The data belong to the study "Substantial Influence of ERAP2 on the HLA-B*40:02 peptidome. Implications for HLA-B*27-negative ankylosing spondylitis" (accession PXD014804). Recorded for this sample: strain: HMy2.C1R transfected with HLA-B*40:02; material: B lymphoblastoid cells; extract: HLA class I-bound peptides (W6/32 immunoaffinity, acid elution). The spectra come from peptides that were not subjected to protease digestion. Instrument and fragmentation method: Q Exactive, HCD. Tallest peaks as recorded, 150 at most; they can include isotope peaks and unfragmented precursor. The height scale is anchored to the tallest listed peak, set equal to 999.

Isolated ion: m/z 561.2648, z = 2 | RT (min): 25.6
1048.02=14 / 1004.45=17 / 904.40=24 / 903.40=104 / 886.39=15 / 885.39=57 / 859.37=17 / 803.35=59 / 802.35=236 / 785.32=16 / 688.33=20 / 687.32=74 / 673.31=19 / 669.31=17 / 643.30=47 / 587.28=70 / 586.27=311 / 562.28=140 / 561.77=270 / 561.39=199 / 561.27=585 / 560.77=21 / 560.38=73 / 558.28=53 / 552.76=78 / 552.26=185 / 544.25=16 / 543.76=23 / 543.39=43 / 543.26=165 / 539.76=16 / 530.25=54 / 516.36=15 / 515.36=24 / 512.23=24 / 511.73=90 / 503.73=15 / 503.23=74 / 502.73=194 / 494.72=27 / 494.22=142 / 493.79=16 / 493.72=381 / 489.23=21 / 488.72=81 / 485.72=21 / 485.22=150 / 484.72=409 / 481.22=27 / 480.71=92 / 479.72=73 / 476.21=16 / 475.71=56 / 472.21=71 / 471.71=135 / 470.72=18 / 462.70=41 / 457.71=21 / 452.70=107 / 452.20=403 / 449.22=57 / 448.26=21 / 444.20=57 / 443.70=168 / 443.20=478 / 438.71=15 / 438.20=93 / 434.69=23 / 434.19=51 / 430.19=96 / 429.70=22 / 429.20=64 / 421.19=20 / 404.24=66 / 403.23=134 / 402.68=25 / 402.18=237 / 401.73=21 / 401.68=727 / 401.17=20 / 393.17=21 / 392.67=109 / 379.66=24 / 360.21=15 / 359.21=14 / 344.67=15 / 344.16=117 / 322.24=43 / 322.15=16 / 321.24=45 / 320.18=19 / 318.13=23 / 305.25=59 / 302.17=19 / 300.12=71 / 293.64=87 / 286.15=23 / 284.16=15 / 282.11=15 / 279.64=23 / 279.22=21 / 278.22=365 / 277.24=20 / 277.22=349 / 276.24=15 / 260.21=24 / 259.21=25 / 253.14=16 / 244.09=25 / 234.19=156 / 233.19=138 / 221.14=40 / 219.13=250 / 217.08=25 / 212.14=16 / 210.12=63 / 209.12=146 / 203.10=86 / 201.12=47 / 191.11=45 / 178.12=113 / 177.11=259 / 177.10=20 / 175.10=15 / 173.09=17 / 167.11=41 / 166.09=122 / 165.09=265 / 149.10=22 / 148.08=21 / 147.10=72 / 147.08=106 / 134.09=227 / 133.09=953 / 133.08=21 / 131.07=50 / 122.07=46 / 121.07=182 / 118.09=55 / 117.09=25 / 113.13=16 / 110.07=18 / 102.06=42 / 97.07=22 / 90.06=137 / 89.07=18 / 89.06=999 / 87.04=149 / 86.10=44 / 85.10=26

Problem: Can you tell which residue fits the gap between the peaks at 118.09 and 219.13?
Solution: Observed 101.04, residue mass 101.05, matched to threonine (T).

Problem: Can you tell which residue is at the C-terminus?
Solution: It is valine (V).

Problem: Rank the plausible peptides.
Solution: REYHTDTTV
Conf.: confident, 99%

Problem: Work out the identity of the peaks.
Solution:
118.09,y1 +V
219.13,y2 +T
320.18,y3 +T
673.31,y6 +HTD
286.15,b2 +RE
449.22,b3 +Y
586.27,b4 +H
293.64,b4++
687.32,b5 +T
344.16,b5++
802.35,b6 +D
401.68,b6++
903.40,b7 +T
452.20,b7++
1004.45,b8 +T
502.73,b8++
201.12,y2-H2O
302.17,y3-H2O
669.31,b5-H2O
785.32,b6-NH3
392.67,b6-H2O++
885.39,b7-H2O
443.20,b7-H2O++
493.72,b8-H2O++
558.28,a4
552.26,precursor-H2O++
561.27,precursor++
300.12,int TDT-H2O
318.13,int TDT
402.18,int YHT
102.06,immonium E
110.07,immonium H
344.67,b5++ M+1
393.17,b6-H2O++ M+1
443.70,b7-H2O++ M+1
444.20,b7-H2O++ M+2
452.70,b7++ M+1
494.22,b8-H2O++ M+1
494.72,b8-H2O++ M+2
503.23,b8++ M+1
503.73,b8++ M+2
552.76,precursor-H2O++ M+1
561.77,precursor++ M+1
562.28,precursor++ M+2
587.28,b4 M+1
688.33,b5 M+1
803.35,b6 M+1
886.39,b7-H2O M+1
904.40,b7 M+1

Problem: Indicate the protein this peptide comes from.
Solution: DNA topoisomerase 2-alpha (TOP2A, P11388), residues 958 to 966.

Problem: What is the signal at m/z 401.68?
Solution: m/z 401.68, ion b6++, the first 6 residues (REYHTD), charge 2+.